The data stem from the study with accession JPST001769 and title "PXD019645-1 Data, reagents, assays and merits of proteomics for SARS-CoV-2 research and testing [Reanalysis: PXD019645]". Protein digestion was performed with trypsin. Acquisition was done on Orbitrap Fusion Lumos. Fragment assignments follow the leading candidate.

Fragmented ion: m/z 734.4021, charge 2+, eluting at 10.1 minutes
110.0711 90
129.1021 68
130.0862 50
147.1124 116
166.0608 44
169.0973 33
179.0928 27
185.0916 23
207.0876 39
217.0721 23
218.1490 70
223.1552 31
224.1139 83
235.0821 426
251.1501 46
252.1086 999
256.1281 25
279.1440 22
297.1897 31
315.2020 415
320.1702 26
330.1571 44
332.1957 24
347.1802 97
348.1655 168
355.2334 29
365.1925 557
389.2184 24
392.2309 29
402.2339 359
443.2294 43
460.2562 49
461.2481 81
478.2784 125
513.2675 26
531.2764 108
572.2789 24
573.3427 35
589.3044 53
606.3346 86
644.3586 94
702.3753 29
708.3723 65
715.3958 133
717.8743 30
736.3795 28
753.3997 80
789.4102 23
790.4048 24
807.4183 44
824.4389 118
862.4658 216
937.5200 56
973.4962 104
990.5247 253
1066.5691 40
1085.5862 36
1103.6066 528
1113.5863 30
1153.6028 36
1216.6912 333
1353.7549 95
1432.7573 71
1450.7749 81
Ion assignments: {"Imm-H": 110.0711, "y(1)-H2O": 129.1021, "y(1)-NH3": 130.0862, "y(1)": 147.1124, "internal PA": 169.0973, "internal SP": 185.0916, "y(2)": 218.1490, "internal HL-CO": 223.1552, "a(2)": 224.1139, "b(2)-NH3": 235.0821, "internal HL": 251.1501, "b(2)": 252.1086, "internal SPA": 256.1281, "y(3)-H2O": 297.1897, "y(3)": 315.2020, "internal FAL": 332.1957, "b(3)-H2O": 347.1802, "b(3)-NH3": 348.1655, "internal LLQ": 355.2334, "b(3)": 365.1925, "internal LQF": 389.2184, "y(4)": 402.2339, "b(8)-H2O^2": 460.2562, "b(4)-NH3": 461.2481, "b(4)": 478.2784, "y(5)-H2O": 513.2675, "y(5)": 531.2764, "b(5)-NH3": 589.3044, "b(5)": 606.3346, "y(6)": 644.3586, "y(7)": 715.3958, "b(6)-NH3": 736.3795, "b(6)": 753.3997, "b(7)-NH3": 807.4183, "b(7)": 824.4389, "y(8)": 862.4658, "b(8)": 937.5200, "y(9)-NH3": 973.4962, "y(9)": 990.5247, "b(9)": 1066.5691, "y(10)": 1103.6066, "b(10)": 1153.6028, "y(11)": 1216.6912, "y(12)": 1353.7549}
Candidate: NHLLQFALESPAK
Est. probability: 0.99
Modified residues: none
Chemical formula: C67H106N18O19
Theoretical neutral mass: 1466.7882 Da
Error: +1.0 ppm
Cleavages seen: 12 of 12
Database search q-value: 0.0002
Neutral mass: 1466.790 Da
Residues whose order the peaks leave open: none